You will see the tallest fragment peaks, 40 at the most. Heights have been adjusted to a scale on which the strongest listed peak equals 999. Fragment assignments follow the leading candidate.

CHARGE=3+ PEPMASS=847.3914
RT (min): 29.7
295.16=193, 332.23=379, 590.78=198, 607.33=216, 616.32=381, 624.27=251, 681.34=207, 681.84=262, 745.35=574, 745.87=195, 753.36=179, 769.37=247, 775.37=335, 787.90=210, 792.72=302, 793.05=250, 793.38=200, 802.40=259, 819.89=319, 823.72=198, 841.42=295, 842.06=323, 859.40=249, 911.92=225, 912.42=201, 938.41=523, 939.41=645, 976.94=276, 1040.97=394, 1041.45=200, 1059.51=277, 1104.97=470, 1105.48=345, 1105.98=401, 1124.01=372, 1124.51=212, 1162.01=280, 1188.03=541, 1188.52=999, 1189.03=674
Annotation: y2 +EF at 295.16 | y5 +AEE at 624.27 | y8 +DAK at 938.41 | y10++ +EI at 590.78 | y16++ at 911.92 | y17++ +E at 976.94 | y18++ +Q at 1040.97 | y19++ +E at 1104.97 | y20++ +I at 1162.01 | b3 +AFI at 332.23 | b11++ at 616.32 | b13++ +EE at 745.35 | b15++ +ID at 859.40 | b20++ at 1124.01 | b21++ +E at 1188.52 | b21+++ at 792.72 | y12-H2O++ at 681.84 | b14-H2O++ at 793.05 | precursor-H2O+++ at 841.42
Interpretation: AFIEQEANEKAEEIDAKAEEEF
Estimated confidence: 99%
Modified residues: none | Molecular formula: C110H166N26O43 | Specificity: one end was not made by the enzyme

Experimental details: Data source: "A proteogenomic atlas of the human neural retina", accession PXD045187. The sample derives from Homo sapiens. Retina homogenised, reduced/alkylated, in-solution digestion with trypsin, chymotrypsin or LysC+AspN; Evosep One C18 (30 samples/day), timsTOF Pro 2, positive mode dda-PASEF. Sample details: material: neural retina; clinical group: healthy (no visual impairment). Protein cleavage by chymotrypsin. Recorded on timsTOF Pro 2. Fragments were measured at unit resolution, so match them within 0.5 m/z.